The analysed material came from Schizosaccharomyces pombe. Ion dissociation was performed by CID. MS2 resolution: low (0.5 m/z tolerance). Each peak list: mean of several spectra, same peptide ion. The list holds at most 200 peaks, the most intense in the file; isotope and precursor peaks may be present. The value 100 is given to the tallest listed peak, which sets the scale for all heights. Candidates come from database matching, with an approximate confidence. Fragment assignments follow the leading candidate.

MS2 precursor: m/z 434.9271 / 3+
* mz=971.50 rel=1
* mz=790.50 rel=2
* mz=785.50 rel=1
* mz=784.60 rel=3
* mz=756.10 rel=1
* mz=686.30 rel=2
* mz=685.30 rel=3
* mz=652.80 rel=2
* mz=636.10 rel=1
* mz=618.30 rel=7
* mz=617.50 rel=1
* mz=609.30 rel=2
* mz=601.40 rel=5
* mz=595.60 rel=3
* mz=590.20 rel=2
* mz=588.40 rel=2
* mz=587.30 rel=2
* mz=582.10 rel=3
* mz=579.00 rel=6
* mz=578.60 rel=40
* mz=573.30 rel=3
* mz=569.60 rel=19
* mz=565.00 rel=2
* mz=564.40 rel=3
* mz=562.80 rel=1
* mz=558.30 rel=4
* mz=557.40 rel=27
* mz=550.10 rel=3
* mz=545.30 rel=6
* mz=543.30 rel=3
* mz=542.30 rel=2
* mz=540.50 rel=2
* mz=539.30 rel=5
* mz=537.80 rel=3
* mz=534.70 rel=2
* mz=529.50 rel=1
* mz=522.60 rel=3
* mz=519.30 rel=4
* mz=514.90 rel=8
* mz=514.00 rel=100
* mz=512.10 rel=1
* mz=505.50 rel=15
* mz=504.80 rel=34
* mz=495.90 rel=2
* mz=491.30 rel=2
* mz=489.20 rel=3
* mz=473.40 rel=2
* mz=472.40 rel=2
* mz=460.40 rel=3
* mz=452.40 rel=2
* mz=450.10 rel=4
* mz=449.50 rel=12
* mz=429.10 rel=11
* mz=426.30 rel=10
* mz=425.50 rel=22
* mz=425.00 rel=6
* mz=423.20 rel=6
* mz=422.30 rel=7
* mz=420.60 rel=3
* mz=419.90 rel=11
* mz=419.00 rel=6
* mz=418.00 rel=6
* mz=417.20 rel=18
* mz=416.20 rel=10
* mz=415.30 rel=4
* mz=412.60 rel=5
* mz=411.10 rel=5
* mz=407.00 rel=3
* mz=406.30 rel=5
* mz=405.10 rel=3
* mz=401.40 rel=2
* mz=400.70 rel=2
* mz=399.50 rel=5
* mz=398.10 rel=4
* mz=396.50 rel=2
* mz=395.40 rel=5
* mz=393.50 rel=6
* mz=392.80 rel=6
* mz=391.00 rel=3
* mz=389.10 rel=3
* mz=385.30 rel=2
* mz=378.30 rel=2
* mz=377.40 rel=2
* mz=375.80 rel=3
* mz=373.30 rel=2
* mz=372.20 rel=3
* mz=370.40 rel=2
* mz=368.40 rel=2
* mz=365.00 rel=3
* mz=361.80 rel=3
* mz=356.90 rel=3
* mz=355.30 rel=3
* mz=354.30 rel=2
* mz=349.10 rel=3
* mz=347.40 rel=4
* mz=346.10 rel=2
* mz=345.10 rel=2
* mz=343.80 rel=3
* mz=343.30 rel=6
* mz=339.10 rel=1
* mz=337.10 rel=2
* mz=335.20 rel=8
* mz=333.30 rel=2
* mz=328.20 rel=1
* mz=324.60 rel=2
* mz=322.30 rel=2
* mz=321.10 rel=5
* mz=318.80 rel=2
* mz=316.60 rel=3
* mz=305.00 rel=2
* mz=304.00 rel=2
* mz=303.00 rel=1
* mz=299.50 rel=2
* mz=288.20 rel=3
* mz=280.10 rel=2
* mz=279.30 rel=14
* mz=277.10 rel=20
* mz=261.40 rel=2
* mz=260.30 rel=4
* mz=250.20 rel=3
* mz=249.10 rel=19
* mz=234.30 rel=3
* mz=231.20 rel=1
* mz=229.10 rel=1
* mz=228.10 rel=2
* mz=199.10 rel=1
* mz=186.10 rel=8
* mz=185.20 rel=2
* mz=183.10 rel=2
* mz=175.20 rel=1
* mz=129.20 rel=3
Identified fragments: 460.40: y(4) | 557.40: y(5) | 279.30: y(5)²⁺ | 784.60: y(7) | 449.50: y(8)²⁺ | 514.00: y(9)²⁺ | 578.60: y(10)²⁺ | 277.10: b(2) | 406.30: b(3) | 519.30: b(4) | 618.30: b(5) | 504.80: y(9)-H2O²⁺ | 249.10: a(2) | 429.10: prec-H2O³⁺ | 558.30: y(5) 13C | 785.50: y(7) 13C
Rank 1: FEEIVKPILSK
Certainty: 99%
PTMs: none | Chemical formula: C62H103N13O17 | Matched intensity: 42% | Bond coverage: 7 of 10 | Protein match: DASH complex subunit spc19 (spc19, Q50HP3) | Protein positions: 63-73 | Organism: Schizosaccharomyces pombe | Stretches of unproven order: I8-K11